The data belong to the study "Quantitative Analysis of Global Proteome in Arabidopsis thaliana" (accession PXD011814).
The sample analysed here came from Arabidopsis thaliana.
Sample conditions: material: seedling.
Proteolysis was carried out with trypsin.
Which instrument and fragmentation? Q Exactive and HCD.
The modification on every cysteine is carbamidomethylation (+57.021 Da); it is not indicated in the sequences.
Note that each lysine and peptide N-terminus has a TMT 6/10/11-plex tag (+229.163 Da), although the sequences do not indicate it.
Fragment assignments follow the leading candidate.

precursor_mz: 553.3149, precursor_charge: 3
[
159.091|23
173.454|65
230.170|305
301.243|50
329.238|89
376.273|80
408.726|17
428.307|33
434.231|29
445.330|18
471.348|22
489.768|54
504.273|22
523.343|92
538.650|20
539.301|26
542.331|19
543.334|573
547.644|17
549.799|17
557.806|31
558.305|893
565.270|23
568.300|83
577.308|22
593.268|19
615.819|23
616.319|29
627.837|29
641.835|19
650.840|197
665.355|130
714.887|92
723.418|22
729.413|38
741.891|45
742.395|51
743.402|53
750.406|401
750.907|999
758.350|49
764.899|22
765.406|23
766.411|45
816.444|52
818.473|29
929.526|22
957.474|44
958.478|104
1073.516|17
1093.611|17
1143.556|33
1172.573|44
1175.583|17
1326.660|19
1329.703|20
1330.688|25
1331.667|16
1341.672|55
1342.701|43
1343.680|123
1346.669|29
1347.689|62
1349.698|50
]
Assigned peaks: y1 +K at 376.273; y2 +F at 523.343; y5 +AAE(na) at 816.444; y5^2 at 408.726; y6 +L at 929.526; y7^2 +W at 558.305; y8^2 +D at 615.819; y9 +V at 1329.703; y9^2 at 665.355; b1 +V at 329.238; b2 +V at 428.307; b3 +D at 543.334; b4 +W at 729.413; y7-NH3^2 at 549.799; a1 at 301.243; prec-NH3^3 at 547.644; W immonium at 159.091; cleaved tag at 230.170; y8^2 iso1 at 616.319
Match: VVDWLAAEFK and a sodium ion in place of a proton (+21.982 Da), position not fixed by the fragments
Confidence in the match: 0.90
Precursor neutral mass: 1656.923 Da